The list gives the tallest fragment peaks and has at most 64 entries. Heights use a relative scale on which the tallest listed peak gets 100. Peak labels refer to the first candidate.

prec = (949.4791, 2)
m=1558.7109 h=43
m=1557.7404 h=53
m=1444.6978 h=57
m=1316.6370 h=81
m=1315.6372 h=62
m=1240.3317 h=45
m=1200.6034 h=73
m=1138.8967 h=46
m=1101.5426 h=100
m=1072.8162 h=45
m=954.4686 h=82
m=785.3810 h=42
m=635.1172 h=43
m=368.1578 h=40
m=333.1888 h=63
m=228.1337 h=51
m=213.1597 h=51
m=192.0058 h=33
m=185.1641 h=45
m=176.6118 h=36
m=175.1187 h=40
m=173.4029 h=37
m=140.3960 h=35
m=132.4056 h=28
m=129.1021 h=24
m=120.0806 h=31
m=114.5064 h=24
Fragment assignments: 175.12 -> y1; 333.19 -> y3; 954.47 -> y8; 1101.54 -> y9; 1200.60 -> y10; 1315.64 -> y11; 1557.74 -> y13; 213.16 -> b2; 185.16 -> a2; 228.13 -> int(VQ); 120.08 -> immonium F; 1316.64 -> y11 13C
Candidates: {"IVQNQDVFTEFMIASR": "99%"}
Molecular formula: C84H132N22O26S; Share of listed intensity explained: 56%; Backbone bonds with an ion: 8 of 15; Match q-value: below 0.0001; Measured neutral mass: 1896.944 Da

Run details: The specimen is from Prevotella intermedia ATCC 25611 = DSM 20706. Sample conditions: strain: ATCC 25611; medium: brain-heart infusion and tryptic soy broth with hemin, vitamin K and cysteine; time: 24 h growth. Digestion was done with trypsin. Acquired on Orbitrap Fusion Lumos.